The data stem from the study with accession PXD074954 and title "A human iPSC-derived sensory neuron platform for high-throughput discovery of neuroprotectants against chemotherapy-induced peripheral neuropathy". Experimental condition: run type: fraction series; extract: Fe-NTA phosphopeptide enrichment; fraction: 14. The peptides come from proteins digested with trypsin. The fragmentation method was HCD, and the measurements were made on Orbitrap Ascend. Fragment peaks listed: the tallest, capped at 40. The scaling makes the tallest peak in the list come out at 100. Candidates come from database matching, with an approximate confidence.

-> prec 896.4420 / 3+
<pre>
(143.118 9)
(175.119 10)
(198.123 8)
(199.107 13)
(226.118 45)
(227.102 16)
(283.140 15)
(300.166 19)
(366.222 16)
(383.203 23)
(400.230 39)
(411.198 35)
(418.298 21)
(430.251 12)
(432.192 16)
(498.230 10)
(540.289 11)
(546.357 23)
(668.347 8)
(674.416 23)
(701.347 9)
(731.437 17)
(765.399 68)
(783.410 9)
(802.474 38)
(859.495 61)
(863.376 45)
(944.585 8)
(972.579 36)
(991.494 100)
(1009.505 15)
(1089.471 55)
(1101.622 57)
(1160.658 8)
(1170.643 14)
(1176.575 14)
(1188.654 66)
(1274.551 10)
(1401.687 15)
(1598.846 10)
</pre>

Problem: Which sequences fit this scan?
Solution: (tmtpro)-LQQGAGLESPQGQPEPGAAS(ph)PQR
Assignment confidence: 0.99

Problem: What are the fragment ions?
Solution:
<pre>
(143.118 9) unknown
(175.119 10) y1
(198.123 8) internal PQ-CO
(199.107 13) internal PE-CO
(226.118 45) internal PQ
(227.102 16) internal PE
(283.140 15) internal PQG
(300.166 19) unknown
(366.222 16) unknown
(383.203 23) y3-NH3
(400.230 39) y3
(411.198 35) internal PQGQ
(418.298 21) b1
(430.251 12) unknown
(432.192 16) y8²⁺
(498.230 10) unknown
(540.289 11) y5-H3PO4
(546.357 23) b2
(668.347 8) y7-H3PO4
(674.416 23) b3
(701.347 9) y14-H3PO4²⁺
(731.437 17) b4
(765.399 68) y8-H3PO4
(783.410 9) unknown
(802.474 38) b5
(859.495 61) b6
(863.376 45) y8
(944.585 8) a7
(972.579 36) b7
(991.494 100) y10-H3PO4
(1009.505 15) unknown
(1089.471 55) y10
(1101.622 57) b8
(1160.658 8) a9
(1170.643 14) b9-H2O
(1176.575 14) y12-H3PO4
(1188.654 66) b9
(1274.551 10) y12
(1401.687 15) y14-H3PO4
(1598.846 10) b13
</pre>

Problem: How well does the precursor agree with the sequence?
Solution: Computed m/z 896.4418, giving +0.2 ppm error.